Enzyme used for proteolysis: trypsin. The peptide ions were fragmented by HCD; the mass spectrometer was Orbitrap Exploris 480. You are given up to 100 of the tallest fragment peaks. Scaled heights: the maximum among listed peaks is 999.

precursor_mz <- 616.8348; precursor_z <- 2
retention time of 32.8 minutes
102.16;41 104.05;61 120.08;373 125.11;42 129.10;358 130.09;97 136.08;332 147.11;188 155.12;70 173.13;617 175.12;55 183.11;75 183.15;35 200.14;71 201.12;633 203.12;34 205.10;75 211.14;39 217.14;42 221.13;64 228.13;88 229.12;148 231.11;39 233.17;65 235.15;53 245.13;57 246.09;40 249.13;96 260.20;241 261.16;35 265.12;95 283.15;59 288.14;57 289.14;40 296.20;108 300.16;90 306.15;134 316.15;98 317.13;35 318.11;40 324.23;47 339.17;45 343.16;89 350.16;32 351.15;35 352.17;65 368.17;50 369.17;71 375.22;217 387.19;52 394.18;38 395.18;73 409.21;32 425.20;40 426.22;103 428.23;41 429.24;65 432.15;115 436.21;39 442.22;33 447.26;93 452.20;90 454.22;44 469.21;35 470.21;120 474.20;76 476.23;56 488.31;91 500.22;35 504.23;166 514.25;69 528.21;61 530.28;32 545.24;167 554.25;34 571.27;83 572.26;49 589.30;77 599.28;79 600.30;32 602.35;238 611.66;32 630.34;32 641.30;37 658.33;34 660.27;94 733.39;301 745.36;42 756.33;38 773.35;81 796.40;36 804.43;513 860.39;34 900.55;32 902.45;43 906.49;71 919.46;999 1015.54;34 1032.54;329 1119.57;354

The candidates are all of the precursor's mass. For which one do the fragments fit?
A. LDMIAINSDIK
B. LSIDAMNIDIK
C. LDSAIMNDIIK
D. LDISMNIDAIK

Best fit: B

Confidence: almost certain, 99%
Peaks accounted for:
- 147.11: y1
- 260.20: y2
- 375.22: y3
- 488.31: y4
- 602.35: y5
- 733.39: y6
- 804.43: y7
- 919.46: y8
- 1032.54: y9
- 1119.57: y10
- 201.12: b2
- 429.24: b4
- 745.36: b7
- 129.10: y1-H2O
- 130.09: y1-NH3
- 183.11: b2-H2O
- 296.20: b3-H2O
- 173.13: a2
- 200.14: int NI-CO
- 228.13: int NI
- 229.12: int ID
- 246.09: int MN
- 300.16: int IDA
- 316.15: int SID
- 317.13: int AMN
- 318.11: int DAM
- 343.16: int NID
- 387.19: int SIDA
- 432.15: int DAMN
- 474.20: int MNID
- 104.05: imm M